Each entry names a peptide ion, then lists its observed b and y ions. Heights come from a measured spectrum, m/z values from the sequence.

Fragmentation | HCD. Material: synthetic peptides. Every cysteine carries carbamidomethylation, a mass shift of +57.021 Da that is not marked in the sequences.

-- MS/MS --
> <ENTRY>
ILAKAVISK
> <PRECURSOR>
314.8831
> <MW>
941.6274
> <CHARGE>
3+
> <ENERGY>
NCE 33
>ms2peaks
147.113 = 73 = y1
227.175 = 10 = b2
234.145 = 100 = y2
298.213 = 6 = b3
323.218 = 9 = y6++
347.229 = 44 = y3
358.737 = 8 = y7++
446.297 = 21 = y4
497.345 = 10 = b5
517.334 = 60 = y5
645.429 = 24 = y6
716.466 = 19 = y7

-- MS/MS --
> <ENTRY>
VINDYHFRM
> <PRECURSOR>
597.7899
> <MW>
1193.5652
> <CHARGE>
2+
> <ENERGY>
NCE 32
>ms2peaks
150.058 = 4 = y1
213.160 = 16 = b2
295.647 = 4 = y4++
306.159 = 6 = y2
377.179 = 5 = y5++
434.692 = 4 = y6++
442.230 = 4 = b4
453.228 = 18 = y3
491.714 = 18 = y7++
523.264 = 4 = b8++
548.256 = 22 = y8++
590.287 = 23 = y4
753.350 = 41 = y5
868.377 = 23 = y6
982.420 = 100 = y7
1095.504 = 15 = y8

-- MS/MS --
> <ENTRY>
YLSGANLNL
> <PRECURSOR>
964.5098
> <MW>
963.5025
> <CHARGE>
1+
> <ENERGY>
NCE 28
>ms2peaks
246.145 = 35 = y2
277.155 = 24 = b2
359.229 = 12 = y3
364.187 = 14 = b3
421.208 = 8 = b4
473.272 = 15 = y4
492.245 = 37 = b5
601.330 = 6 = y6
606.288 = 77 = b6
688.362 = 25 = y7
719.372 = 100 = b7
801.446 = 4 = y8
833.415 = 25 = b8

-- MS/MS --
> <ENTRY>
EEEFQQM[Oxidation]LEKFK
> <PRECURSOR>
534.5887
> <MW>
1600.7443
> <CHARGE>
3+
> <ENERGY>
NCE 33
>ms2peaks
147.113 = 39 = y1
211.642 = 2 = y3++
294.181 = 55 = y2
332.705 = 7 = y5++
388.135 = 7 = b3
406.223 = 24 = y6++
422.276 = 44 = y3
470.252 = 28 = y7++
534.281 = 64 = y8++
551.319 = 38 = y4
607.816 = 100 = y9++
672.337 = 49 = y10++
736.858 = 6 = y11++
791.321 = 2 = b6
811.438 = 28 = y6
939.497 = 25 = y7
1067.555 = 7 = y8

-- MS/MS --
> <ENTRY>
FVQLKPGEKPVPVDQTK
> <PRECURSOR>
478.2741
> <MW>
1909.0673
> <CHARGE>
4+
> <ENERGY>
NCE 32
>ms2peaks
147.113 = 9 = y1
246.127 = 1 = y4++
247.144 = 27 = b2
248.160 = 9 = y2
308.694 = 1 = b5++
344.187 = 64 = y6++
375.203 = 18 = b3
375.554 = 1 = b10+++
376.219 = 13 = y3
393.721 = 1 = y7++
432.238 = 5 = y12+++
440.927 = 1 = b12+++
442.248 = 4 = y8++
474.937 = 1 = y13+++
488.287 = 2 = b4
491.246 = 29 = y4
506.295 = 3 = y9++
512.292 = 1 = b14+++
512.631 = 1 = y14+++
555.317 = 5 = y15+++
562.827 = 1 = b10++
570.817 = 1 = y10++
588.340 = 7 = y16+++
590.314 = 17 = y5
599.327 = 2 = y11++
612.361 = 1 = b11++
616.382 = 1 = b5
647.854 = 32 = y12++
687.367 = 100 = y6
711.901 = 6 = y13++
768.443 = 4 = y14++
786.436 = 4 = y7
832.473 = 1 = y15++
883.488 = 17 = y8
1011.583 = 1 = y9
1027.594 = 1 = b9
1197.647 = 1 = y11
1294.700 = 1 = y12

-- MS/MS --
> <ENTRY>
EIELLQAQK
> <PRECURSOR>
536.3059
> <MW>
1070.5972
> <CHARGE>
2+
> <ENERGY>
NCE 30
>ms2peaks
147.113 = 23 = y1
243.134 = 36 = b2
275.171 = 15 = y2
294.179 = 4 = y5++
346.208 = 50 = y3
350.721 = 5 = y6++
372.177 = 14 = b3
415.243 = 1 = y7++
471.785 = 1 = y8++
474.267 = 63 = y4
485.261 = 6 = b4
587.351 = 100 = y5
598.345 = 1 = b5
700.435 = 62 = y6
829.478 = 95 = y7
942.562 = 2 = y8

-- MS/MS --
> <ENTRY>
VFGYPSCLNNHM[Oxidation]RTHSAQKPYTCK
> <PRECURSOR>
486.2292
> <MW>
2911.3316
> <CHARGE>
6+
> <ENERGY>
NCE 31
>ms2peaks
147.113 = 17 = y1
247.144 = 42 = b2
304.166 = 68 = b3
307.143 = 25 = y2
334.657 = 67 = y5++
398.705 = 6 = y6++
408.191 = 23 = y3
467.229 = 40 = b4
492.917 = 6 = y12+++
541.769 = 10 = y9++
564.282 = 12 = b5
571.254 = 28 = y4
587.615 = 9 = y14+++
625.630 = 11 = y15+++
663.633 = 26 = b17+++
663.644 = 26 = y16+++
668.307 = 100 = y5
701.339 = 14 = y17+++
754.682 = 7 = y18+++
783.693 = 9 = y19+++
796.402 = 9 = y6

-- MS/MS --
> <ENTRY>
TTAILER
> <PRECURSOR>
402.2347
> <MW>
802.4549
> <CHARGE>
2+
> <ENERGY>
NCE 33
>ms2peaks
175.119 = 17 = y1
203.103 = 15 = b2
265.668 = 1 = y4++
274.140 = 3 = b3
304.162 = 8 = y2
417.246 = 36 = y3
530.330 = 43 = y4
601.367 = 100 = y5
702.414 = 14 = y6

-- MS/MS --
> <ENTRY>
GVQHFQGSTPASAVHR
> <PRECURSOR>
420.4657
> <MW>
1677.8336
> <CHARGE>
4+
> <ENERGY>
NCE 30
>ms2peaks
156.593 = 2 = y2++
157.097 = 19 = b2
175.119 = 26 = y1
206.127 = 3 = y3++
241.645 = 2 = y4++
246.473 = 9 = y7+++
285.156 = 9 = b3
285.161 = 9 = y5++
312.178 = 20 = y2
320.680 = 3 = y6++
369.206 = 68 = y7++
411.246 = 26 = y3
419.730 = 7 = y8++
422.215 = 7 = b4
482.283 = 29 = y4
508.255 = 2 = y14+++
541.278 = 7 = y15+++
569.315 = 100 = y5
640.353 = 63 = y6
737.405 = 63 = y7
754.363 = 6 = b7

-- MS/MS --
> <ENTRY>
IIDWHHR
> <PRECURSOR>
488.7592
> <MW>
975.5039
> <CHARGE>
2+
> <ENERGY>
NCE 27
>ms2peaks
175.119 = 17 = y1
227.175 = 18 = b2
312.178 = 21 = y2
318.162 = 18 = y4++
342.202 = 14 = b3
375.675 = 32 = y5++
432.217 = 49 = y6++
449.237 = 20 = y3
635.316 = 28 = y4
750.343 = 100 = y5
863.427 = 14 = y6